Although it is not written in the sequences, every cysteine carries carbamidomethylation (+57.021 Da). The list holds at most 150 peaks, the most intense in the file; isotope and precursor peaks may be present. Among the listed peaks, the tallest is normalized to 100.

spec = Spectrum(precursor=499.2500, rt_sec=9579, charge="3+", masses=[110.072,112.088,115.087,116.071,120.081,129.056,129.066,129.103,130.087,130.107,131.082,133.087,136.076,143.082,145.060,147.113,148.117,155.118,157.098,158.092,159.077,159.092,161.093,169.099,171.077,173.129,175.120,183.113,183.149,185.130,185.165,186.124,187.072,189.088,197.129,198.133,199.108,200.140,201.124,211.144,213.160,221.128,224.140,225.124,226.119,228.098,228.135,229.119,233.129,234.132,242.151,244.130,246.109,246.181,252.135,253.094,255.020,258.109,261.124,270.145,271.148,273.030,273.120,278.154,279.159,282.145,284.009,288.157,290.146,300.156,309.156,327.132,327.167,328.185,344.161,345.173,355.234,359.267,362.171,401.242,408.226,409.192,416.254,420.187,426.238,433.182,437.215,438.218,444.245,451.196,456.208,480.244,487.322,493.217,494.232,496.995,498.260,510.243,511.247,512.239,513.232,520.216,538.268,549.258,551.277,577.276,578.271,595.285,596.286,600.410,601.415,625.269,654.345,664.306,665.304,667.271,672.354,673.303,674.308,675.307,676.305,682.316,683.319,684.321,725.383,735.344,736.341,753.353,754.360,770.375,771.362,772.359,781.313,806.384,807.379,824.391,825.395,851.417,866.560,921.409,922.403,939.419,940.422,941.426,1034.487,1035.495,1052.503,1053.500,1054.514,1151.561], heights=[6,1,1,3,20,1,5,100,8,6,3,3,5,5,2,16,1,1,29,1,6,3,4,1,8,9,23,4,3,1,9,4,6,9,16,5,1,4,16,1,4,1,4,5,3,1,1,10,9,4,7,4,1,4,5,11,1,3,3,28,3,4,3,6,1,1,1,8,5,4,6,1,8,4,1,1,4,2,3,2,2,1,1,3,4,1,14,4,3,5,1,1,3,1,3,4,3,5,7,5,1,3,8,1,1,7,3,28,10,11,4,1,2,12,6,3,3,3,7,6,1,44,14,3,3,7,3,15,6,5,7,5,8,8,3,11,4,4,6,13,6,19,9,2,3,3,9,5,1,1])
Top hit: GVSTVIDAASGTFDR, 99%
Mods: none | Molecular formula: C63H102N18O24 | Source protein: BCAS3 microtubule associated cell migration factor (BCAS3, Q9H6U6) | Protein positions: 814-828 | Species: Homo sapiens | Measured neutral mass: 1494.728 Da | Order not fixed by the main ion series: none
What each peak is: 112.088: immonium R-NH3, 115.087: int(AA-CO), 120.081: immonium F, 129.103: a2, 130.107: a2 isotope, 131.082: int(AS-CO), 143.082: int(AA), 145.060: int(SG), 157.098: b2, 158.092: y1-NH3, 159.077: int(AS), 161.093: int(ST-CO), 171.077: int(ST-H2O), 173.129: int(TV-CO), 175.120: y1, 183.113: int(TV-H2O), 185.165: int(VI-CO), 187.072: int(DA), 189.088: int(ST), 201.124: int(TV), 213.160: int(VI), 226.119: b3-H2O, 228.098: int(SGT-H2O), 229.119: int(ID), 244.130: b3, 246.109: int(SGT), 258.109: int(DAA), 261.124: y4-NH3^2, 270.145: int(VST-H2O), 271.148: int(VST-H2O) isotope, 273.120: y2-NH3, 288.157: int(VST), 290.146: y2, 300.156: int(IDA), 327.167: b4-H2O, 328.185: int(VID), 401.242: int(STVI), 416.254: a5, 420.187: y3-NH3, 426.238: b5-H2O, 437.215: y3, 438.218: y3 isotope, 444.245: b5, 480.244: y14^3, 538.268: y4, 577.276: y5-H2O, 595.285: y5, 596.286: y5 isotope, 654.345: b7-H2O, 664.306: y6-H2O, 665.304: y6-H2O isotope, 672.354: b7, 682.316: y6, 683.319: y6 isotope, 684.321: y6 2nd isotope, 725.383: b8-H2O, 735.344: y7-H2O, 736.341: y7-H2O isotope, 753.353: y7, 754.360: y7 isotope, 806.384: y8-H2O, 824.391: y8, 825.395: y8 isotope, 921.409: y9-H2O, 939.419: y9, 940.422: y9 isotope, 941.426: y9 2nd isotope, 1034.487: y10-H2O, 1035.495: y10-H2O isotope, 1052.503: y10, 1053.500: y10 isotope, 1151.561: y11

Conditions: Origin (species): Homo sapiens. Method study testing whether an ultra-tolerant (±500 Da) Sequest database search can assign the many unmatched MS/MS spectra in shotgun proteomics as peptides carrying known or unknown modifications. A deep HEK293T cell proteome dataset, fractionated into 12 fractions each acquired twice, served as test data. Conditions of this sample: strain: HEK293T; material: cells; method: Q Exactive, data-dependent MS/MS. Proteins were subjected to digestion with trypsin. Dissociation method: HCD.